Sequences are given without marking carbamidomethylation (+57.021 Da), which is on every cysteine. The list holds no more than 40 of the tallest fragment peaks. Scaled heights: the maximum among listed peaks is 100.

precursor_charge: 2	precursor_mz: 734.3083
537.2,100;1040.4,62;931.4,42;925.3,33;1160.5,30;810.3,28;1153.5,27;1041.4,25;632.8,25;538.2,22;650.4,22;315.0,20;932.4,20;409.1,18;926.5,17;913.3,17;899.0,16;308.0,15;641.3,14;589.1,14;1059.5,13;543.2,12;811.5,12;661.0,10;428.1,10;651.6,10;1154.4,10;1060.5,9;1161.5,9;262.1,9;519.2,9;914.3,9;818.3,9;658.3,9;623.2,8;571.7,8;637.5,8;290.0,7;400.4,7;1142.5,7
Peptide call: ADQLDDCIKTCE (confidence 99%)
Molecular formula: C57H94N16O25S2; Theoretical neutral mass: 1466.6017 Da; Precursor error: +0.2 ppm; Cleavages seen: 8 of 11; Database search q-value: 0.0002; From protein: Heat shock protein sti1 homolog (sti1, Q9USI5); Residues: 311-322; Species: Schizosaccharomyces pombe; Measured neutral mass: 1466.602 Da; Order taken from the database: A1-Q3, C11-E12
Peak annotations:
537.2,100 (y4);1040.4,62 (y8);931.4,42 (b8);925.3,33 (y7);1160.5,30 (b10);810.3,28 (y6);1153.5,27 (y9);1041.4,25 (n/a);632.8,25 (n/a);538.2,22 (y4 13C);650.4,22 (y5);315.0,20 (b3);932.4,20 (b8 13C);409.1,18 (y3);926.5,17 (y7 13C);913.3,17 (b8-H2O);899.0,16 (n/a);308.0,15 (y2);641.3,14 (n/a);589.1,14 (n/a);1059.5,13 (b9);543.2,12 (b5);811.5,12 (y6 13C);661.0,10 (n/a);428.1,10 (b4);651.6,10 (n/a);1154.4,10 (y9 13C);1060.5,9 (b9 13C);1161.5,9 (b10 13C);262.1,9 (n/a);519.2,9 (y4-H2O);914.3,9 (n/a);818.3,9 (b7);658.3,9 (b6);623.2,8 (n/a);571.7,8 (b10-H2O^2);637.5,8 (n/a);290.0,7 (y2-H2O);400.4,7 (a4);1142.5,7 (b10-H2O)

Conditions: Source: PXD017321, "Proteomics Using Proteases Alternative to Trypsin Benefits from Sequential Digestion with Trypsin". The sample originates from Schizosaccharomyces pombe OY26. Experimental condition: strain: oy26; material: whole cell lysate; extract: in-gel digest with GluC. Cleaved with Glu-C. Spectra were recorded on LTQ Orbitrap Elite using CID fragmentation. Expect fragment mass errors of up to 0.5 m/z.